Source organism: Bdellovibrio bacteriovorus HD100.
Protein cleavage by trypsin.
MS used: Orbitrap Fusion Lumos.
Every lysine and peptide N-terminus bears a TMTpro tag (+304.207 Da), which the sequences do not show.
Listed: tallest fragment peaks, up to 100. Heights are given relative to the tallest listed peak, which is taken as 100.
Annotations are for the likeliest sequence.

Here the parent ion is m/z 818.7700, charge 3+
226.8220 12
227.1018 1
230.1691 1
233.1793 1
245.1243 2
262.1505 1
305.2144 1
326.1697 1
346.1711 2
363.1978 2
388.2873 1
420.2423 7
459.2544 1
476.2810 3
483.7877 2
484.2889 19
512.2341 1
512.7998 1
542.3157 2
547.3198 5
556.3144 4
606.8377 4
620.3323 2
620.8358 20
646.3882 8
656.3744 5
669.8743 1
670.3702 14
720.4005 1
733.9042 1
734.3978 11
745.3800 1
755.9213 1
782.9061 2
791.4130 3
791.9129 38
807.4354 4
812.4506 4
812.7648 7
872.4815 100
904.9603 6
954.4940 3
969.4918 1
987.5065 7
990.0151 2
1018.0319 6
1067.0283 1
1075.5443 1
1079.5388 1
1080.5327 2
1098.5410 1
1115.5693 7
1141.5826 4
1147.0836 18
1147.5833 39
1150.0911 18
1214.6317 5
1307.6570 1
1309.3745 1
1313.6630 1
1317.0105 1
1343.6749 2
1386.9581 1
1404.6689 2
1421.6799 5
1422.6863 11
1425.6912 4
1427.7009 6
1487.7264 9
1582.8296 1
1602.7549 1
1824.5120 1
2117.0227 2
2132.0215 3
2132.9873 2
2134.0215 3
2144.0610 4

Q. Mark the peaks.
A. [(227.1018, "int. PE"), (245.1243, "y2-NH3"), (262.1505, "y2"), (305.2144, "cleaved tag"), (326.1697, "int. PEV"), (346.1711, "y3-NH3"), (363.1978, "y3"), (420.2423, "b1"), (459.2544, "y4-NH3"), (476.2810, "y4"), (484.2889, "b3²⁺"), (512.7998, "b4²⁺"), (547.3198, "y5"), (556.3144, "b5²⁺"), (620.8358, "b6²⁺"), (646.3882, "y6"), (670.3702, "b7²⁺"), (734.3978, "b8²⁺"), (782.9061, "b9-H2O²⁺"), (791.9129, "b9²⁺"), (812.7648, "precursor-H2O³⁺"), (872.4815, "y8"), (904.9603, "b11²⁺"), (954.4940, "b12²⁺"), (969.4918, "y9-H2O"), (987.5065, "y9"), (990.0151, "b13²⁺"), (1018.0319, "y16²⁺"), (1098.5410, "y10-NH3"), (1115.5693, "y10"), (1214.6317, "y11"), (1343.6749, "y12"), (1487.7264, "y14"), (1582.8296, "b9"), (1602.7549, "y15")]

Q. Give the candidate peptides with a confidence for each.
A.
1. DKDGSEVQDPEVALTSR | 99%

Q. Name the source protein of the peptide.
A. Peptidase C39-like domain-containing protein (Bd1053, Q6MP16), residues 114 to 130.